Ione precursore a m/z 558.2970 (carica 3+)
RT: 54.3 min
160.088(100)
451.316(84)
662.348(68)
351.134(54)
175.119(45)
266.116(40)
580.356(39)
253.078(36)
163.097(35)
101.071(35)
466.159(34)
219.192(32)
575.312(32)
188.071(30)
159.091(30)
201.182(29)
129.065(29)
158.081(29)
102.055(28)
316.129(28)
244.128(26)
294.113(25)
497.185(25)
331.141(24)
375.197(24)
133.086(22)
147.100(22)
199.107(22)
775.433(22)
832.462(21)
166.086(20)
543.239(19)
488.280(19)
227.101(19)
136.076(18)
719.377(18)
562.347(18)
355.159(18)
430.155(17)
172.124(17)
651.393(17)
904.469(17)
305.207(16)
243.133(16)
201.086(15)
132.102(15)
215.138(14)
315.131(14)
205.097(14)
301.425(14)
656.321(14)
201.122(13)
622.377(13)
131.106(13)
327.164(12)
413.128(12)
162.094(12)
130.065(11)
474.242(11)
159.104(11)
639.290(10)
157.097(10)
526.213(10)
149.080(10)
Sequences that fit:
1. IDNEALLELSSLAER (secure, 99%)
Modifications: none | Chemical formula: C71H121N19O27 | Error: +0.7 ppm | Explained intensity: 21% | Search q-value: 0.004 | Residues whose order the peaks leave open: I1-A5, A13-E14
Ion assignments: 175.119 is y1, 375.197 is y3, 488.280 is y4, 575.312 is y5, 662.348 is y6, 775.433 is y7, 904.469 is y8, 543.239 is b5, 656.321 is b6, 526.213 is b5-NH3, 639.290 is b6-NH3, 201.122 is a2, 102.055 is immonium E

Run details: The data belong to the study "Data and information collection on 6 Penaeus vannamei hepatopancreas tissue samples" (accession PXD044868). Derived from Penaeus vannamei. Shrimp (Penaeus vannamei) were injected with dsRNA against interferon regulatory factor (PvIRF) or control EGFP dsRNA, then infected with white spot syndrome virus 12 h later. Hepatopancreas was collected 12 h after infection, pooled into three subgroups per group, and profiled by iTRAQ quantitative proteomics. Conditions of this sample: material: hepatopancreas; treatment: white spot syndrome virus infection; time: 12 h post infection. The enzyme used for digestion was trypsin. Note that the instrument was Q Exactive HF.